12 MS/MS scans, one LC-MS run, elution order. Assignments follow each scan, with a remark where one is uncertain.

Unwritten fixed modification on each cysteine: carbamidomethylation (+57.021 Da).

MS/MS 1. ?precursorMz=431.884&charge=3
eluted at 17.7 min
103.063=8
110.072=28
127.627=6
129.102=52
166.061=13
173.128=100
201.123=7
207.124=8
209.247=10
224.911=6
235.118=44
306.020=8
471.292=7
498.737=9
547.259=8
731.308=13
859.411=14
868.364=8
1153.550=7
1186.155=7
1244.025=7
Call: TVPHKAECHSK (90%)
Explained intensity: 76%
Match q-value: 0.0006
From protein: Leucine-rich repeat-containing protein 19 (LRRC19, Q9H756)
Ion assignments: 173.128 a(2), 129.102 y(1)-H2O, 235.118 internal PH, 110.072 immonium H, 859.411 y(7), 731.308 y(6), 498.737 y(8)++, 547.259 y(9)++, 207.124 internal PH-CO, 201.123 b(2)

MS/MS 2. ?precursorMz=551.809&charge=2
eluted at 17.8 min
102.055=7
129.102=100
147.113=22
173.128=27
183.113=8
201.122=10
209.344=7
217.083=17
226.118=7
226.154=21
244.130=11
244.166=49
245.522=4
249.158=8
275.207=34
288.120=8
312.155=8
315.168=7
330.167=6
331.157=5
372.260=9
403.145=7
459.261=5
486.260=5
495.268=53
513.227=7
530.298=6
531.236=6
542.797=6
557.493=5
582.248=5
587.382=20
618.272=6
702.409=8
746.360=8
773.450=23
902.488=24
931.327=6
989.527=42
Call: ISEADKSKPK (99%)
Explained intensity: 81%
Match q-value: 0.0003
From protein: Leucine--tRNA ligase, mitochondrial (LARS2, Q15031)
Ion assignments: 129.102 y(1)-H2O, 495.268 y(9)++, 244.166 y(2), 989.527 y(9), 173.128 a(2), 902.488 y(8), 773.450 y(7), 147.113 y(1), 226.154 y(2)-H2O, 587.382 y(5), 217.083 internal SE, 244.130 internal DK, 201.122 b(2), 372.260 y(3), 702.409 y(6), 183.113 b(2)-H2O, 312.155 b(3)-H2O, 288.120 internal SEA, 102.055 immonium E, 315.168 internal ADK, 403.145 internal SEAD, 542.797 precursor-H2O++, 330.167 b(3), 486.260 y(9)-H2O++

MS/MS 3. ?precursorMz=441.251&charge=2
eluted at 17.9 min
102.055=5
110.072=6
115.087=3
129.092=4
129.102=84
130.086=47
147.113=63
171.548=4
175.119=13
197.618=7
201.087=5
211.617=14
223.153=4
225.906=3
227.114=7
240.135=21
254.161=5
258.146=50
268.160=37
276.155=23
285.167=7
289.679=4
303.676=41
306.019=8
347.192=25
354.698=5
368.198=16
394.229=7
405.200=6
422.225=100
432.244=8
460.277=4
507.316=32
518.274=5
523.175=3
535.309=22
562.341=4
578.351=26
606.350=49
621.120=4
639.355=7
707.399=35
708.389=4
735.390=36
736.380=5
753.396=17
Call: RQHIAEK (99%)
Explained intensity: 83%
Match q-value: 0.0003
From protein: Protein Niban 2 (NIBAN2, Q96TA1)
Ion assignments: 422.225 b(3), 129.102 y(1)-H2O, 147.113 y(1), 258.146 y(2)-H2O, 606.350 b(5), 130.086 y(1)-NH3, 303.676 b(5)++, 268.160 b(4)++, 735.390 b(6), 707.399 a(6), 507.316 a(4), 578.351 a(5), 347.192 y(3), 276.155 y(2), 535.309 b(4), 368.198 b(6)++, 432.244 precursor-H2O++, 394.229 a(3), 285.167 b(2), 405.200 b(3)-NH3, 110.072 immonium H, 201.087 internal AE, 102.055 immonium E, 460.277 y(4)

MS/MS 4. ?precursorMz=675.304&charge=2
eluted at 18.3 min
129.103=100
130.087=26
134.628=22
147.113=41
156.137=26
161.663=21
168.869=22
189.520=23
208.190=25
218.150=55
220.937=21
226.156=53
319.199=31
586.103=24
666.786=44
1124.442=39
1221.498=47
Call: KPENSECDATAK (90%)
Explained intensity: 70%
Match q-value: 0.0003
From protein: Sortilin (SORT1, Q99523)
Ion assignments: 129.103 y(1)-H2O, 218.150 y(2), 226.156 b(2), 1221.498 y(11), 666.786 precursor-NH3++, 147.113 y(1), 1124.442 y(10), 319.199 y(3), 130.087 y(1)-NH3

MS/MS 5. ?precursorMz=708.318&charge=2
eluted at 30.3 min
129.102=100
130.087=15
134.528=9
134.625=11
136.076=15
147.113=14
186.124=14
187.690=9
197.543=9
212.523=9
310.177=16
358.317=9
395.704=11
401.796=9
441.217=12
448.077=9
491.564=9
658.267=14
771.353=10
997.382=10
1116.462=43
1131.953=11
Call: NGKTEDLGCMYK (99%)
Explained intensity: 65%
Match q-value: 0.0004
From protein: Cullin-3 (CUL3, Q13618)
Ion assignments: 129.102 y(1)-H2O, 1116.462 y(9), 310.177 y(2), 130.087 y(1)-NH3, 136.076 immonium Y, 147.113 y(1), 658.267 y(5), 441.217 y(3), 771.353 y(6)

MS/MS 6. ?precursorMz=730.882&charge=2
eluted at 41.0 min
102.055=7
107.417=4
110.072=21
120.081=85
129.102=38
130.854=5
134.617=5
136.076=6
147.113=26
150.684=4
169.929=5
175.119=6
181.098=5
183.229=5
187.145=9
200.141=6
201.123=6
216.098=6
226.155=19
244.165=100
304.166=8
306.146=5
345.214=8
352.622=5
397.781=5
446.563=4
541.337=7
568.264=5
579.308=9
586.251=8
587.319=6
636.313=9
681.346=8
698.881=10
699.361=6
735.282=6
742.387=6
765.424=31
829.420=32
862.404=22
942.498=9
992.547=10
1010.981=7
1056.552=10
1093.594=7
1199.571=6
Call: VGFTNISHM[+15.9949]LTPK (99%)
Explained intensity: 77%
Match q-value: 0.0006
From protein: Dimethylglycine dehydrogenase, mitochondrial (DMGDH, Q9UI17)
Ion assignments: 244.165 y(2), 120.081 immonium F, 129.102 a(2), 829.420 y(7), 765.424 y(7)-CH4SO, 147.113 y(1), 110.072 immonium H, 226.155 y(2)-H2O, 698.881 precursor-CH4SO++, 992.547 y(9)-CH4SO, 1056.552 y(9), 579.308 y(10)++, 942.498 y(8), 681.346 y(12)++, 345.214 y(3), 304.166 b(3), 1093.594 y(10)-CH4SO, 541.337 y(5)-CH4SO, 201.123 internal IS, 216.098 internal TN, 742.387 y(6), 587.319 y(5)-H2O, 1199.571 b(11)-H2O, 306.146 internal GFT

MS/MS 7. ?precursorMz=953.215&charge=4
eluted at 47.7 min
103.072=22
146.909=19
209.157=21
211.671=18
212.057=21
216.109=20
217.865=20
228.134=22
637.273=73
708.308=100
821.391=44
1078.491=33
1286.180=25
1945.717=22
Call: LNVFAKPEATEVSPNKGTLSVM[+15.9949]EDSAQEIATCNSR (60%) or none of these (40%)
Ion assignments: 708.308 y(6), 637.273 y(5), 821.391 y(7), 1078.491 y(9), 228.134 b(2)

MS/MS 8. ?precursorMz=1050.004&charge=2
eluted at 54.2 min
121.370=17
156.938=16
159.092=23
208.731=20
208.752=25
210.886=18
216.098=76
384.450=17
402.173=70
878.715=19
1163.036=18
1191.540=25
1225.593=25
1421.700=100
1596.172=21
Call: TNWFEPVGSEYKQVMQR (90%)
Explained intensity: 60%
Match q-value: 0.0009
From protein: Dimethylglycine dehydrogenase, mitochondrial (DMGDH, Q9UI17)
Ion assignments: 1421.700 y(12), 216.098 b(2), 402.173 b(3), 1225.593 y(10), 159.092 immonium W

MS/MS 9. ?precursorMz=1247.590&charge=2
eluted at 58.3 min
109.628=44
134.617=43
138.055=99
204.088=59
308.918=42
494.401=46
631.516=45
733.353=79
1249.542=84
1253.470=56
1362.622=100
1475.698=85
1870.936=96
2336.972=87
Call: AYM[+15.9949]QNPNAIILCIQDGSVDAER (60%) or none of these (40%)
Ion assignments: 1362.622 y(12), 1870.936 y(17), 1475.698 y(13), 1249.542 y(11), 733.353 y(7)

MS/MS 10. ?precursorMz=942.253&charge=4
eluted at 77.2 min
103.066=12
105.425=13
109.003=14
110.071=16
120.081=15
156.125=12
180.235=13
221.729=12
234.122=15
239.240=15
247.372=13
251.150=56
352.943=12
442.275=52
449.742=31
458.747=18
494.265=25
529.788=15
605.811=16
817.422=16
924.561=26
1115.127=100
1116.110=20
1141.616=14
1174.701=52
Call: LHPAPEATVAATCAFPSVQAAVDSTVHILQAAVPVAR (90%)
Explained intensity: 72%
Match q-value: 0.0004
From protein: Probable D-lactate dehydrogenase, mitochondrial (LDHD, Q86WU2)
Ion assignments: 1115.127 y(22)++, 251.150 b(2), 442.275 y(4), 1174.701 y(11), 449.742 b(9)-H2O++, 924.561 y(9), 494.265 b(10)++, 458.747 b(9)++, 817.422 b(8), 110.071 immonium H, 120.081 immonium F, 529.788 b(11)++, 1141.616 b(12)-H2O

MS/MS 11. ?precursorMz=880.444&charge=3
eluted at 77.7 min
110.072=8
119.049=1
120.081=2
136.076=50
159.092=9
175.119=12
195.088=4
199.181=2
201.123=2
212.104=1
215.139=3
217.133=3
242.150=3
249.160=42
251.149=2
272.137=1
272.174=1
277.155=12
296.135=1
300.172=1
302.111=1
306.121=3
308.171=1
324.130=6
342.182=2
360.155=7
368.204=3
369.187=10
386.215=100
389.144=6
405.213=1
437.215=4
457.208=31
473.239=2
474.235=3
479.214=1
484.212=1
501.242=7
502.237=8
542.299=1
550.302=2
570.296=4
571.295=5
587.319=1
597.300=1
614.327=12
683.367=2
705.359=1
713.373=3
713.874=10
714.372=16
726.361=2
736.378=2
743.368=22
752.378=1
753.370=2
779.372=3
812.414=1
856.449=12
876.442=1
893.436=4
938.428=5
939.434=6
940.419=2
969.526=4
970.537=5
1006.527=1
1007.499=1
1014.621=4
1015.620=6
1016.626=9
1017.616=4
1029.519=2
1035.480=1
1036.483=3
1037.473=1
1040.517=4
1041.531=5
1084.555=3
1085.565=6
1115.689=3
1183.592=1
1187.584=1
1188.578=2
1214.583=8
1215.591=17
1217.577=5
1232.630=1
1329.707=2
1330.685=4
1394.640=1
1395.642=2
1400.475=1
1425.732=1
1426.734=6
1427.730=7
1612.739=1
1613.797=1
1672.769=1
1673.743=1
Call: YLSDWILHGEPPFDLIELDPNR (99%)
Explained intensity: 66%
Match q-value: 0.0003
From protein: Dimethylglycine dehydrogenase, mitochondrial (DMGDH, Q9UI17)
Ion assignments: 386.215 y(3), 136.076 immonium Y, 249.160 a(2), 457.208 internal PPFD, 743.368 y(6), 856.449 y(7), 277.155 b(2), 614.327 y(5), 175.119 y(1), 369.187 y(3)-NH3, 159.092 immonium W, 110.072 immonium H, 1214.583 b(10), 501.242 y(4), 360.155 internal PFD, 389.144 internal SDW, 324.130 internal HGE, 570.296 internal PPFDL, 437.215 internal LHGE, 195.088 internal HG, 1084.555 y(9), 368.204 y(3)-H2O, 713.373 y(12)++, 306.121 internal HGE-H2O, 120.081 immonium F, 251.149 internal LH, 473.239 internal PFDL, 342.182 internal PPF, 201.123 internal LS, 308.171 internal LHG, 212.104 internal PN, 1425.732 y(12), 479.214 b(4), 272.137 y(2)-NH3, 272.174 internal WI-CO, 484.212 y(4)-NH3, 302.111 internal DW, 300.172 internal WI, 597.300 y(5)-NH3

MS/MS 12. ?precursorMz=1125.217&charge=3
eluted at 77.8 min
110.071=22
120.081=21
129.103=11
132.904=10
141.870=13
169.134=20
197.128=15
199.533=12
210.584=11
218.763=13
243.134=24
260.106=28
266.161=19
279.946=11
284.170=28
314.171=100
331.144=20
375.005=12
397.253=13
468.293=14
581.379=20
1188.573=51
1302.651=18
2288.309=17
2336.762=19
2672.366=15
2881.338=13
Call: IEAMQMVPVPSSTFGSFFDGDCYIILAIHK (60%) or none of these (40%)
Ion assignments: 314.171 b(3), 260.106 internal MQ, 284.170 y(2), 243.134 b(2), 110.071 immonium H, 120.081 immonium F, 331.144 internal AMQ, 581.379 y(5), 169.134 internal VP-CO, 266.161 y(2)-H2O, 197.128 internal VP, 468.293 y(4), 397.253 y(3), 129.103 y(1)-H2O

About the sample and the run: The sample originates from Homo sapiens. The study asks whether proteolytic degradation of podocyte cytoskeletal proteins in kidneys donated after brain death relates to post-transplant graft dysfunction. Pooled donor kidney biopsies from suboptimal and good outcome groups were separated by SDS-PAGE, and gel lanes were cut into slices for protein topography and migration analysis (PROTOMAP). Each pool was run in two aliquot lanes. Sample conditions: run type: fraction series; material: kidney cortex biopsy, pooled; fraction: gel slice 08. Cleaved with trypsin. Source instrument: Q Exactive HF.